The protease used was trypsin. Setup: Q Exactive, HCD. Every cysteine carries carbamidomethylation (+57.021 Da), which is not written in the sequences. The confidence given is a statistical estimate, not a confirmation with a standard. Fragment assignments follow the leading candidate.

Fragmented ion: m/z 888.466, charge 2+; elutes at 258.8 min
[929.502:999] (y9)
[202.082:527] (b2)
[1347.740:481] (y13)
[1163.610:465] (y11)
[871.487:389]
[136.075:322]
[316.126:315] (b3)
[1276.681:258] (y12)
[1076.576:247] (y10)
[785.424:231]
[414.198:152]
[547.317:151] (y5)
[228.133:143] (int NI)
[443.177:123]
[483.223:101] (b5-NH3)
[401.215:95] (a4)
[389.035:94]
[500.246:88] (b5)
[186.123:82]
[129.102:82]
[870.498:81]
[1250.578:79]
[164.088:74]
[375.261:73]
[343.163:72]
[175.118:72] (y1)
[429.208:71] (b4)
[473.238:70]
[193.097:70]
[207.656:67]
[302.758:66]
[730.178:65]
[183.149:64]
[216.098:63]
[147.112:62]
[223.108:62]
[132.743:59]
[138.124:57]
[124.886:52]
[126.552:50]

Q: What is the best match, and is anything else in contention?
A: SNNIALSFPVADASTIR
ID confidence: 99%